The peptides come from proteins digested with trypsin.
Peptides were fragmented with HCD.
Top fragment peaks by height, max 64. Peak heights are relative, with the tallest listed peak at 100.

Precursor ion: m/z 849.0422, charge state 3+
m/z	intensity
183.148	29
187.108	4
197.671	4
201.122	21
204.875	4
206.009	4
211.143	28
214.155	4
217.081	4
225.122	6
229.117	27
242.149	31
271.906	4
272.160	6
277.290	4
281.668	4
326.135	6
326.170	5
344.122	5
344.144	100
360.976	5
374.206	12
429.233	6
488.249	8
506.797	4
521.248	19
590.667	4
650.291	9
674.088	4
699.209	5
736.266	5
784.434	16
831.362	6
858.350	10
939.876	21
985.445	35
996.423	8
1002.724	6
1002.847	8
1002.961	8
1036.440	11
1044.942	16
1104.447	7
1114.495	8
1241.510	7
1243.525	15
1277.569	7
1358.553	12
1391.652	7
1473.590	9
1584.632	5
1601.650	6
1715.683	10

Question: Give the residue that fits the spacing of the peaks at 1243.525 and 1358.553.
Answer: Gap: 115.028 | Match: aspartate (D) | Residue mass: 115.027

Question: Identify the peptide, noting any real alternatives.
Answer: IDDLPLYNQDDEEHPTESMQR
Conf.: 99%

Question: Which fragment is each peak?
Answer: internal LP-CO (183.148), a2 (201.122), internal LP (211.143), internal ES (217.081), b2 (229.117), b3-H2O (326.135), internal DLP (326.170), b3 (344.144), internal PLY (374.206), internal PLYN (488.249), y4 (521.248), y5 (650.291), y7-NH3 (831.362), y14++ (858.350), y15++ (939.876), y8 (985.445), y16++ (996.423), y17-NH3++ (1036.440), y17++ (1044.942), y9 (1114.495), y10 (1243.525), y11 (1358.553), y12 (1473.590), y13-NH3 (1584.632), y13 (1601.650), y14 (1715.683)